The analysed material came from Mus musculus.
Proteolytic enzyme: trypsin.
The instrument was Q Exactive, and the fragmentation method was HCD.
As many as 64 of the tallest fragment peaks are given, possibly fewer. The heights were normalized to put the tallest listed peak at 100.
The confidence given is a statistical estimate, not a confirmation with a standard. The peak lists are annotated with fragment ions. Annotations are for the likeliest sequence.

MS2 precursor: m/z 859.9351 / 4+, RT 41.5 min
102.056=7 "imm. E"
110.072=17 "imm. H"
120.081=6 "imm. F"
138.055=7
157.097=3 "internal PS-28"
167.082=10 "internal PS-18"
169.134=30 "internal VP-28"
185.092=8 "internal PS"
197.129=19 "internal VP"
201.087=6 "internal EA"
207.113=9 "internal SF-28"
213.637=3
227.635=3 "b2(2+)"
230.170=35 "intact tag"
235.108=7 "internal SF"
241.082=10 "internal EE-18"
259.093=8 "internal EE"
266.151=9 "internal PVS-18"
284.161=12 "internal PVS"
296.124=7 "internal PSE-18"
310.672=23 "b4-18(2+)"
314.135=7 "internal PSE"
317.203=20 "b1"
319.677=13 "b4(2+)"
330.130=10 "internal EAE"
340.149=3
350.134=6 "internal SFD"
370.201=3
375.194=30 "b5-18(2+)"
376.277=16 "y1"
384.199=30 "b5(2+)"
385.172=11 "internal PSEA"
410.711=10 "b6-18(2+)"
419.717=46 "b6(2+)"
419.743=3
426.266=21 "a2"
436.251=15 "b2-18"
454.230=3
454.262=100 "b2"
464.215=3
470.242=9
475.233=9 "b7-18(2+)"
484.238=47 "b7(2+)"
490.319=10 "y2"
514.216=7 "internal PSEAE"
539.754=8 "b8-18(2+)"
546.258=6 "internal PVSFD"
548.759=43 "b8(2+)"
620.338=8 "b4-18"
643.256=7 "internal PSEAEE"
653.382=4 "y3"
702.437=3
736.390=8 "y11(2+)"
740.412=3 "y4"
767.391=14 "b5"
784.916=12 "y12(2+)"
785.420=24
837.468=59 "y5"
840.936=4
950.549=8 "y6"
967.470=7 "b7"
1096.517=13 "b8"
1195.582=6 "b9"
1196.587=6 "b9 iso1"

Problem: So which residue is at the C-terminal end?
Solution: Residue: lysine (K).

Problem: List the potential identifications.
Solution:
1. (+229.16)-SHPSEAEEVPVSFDQPPEGTHLPSYNK(+229.16) (0.99)

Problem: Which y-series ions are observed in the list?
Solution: y1, y2, y3, y4, y5, y6, y11 and y12.

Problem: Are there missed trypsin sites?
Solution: No, none.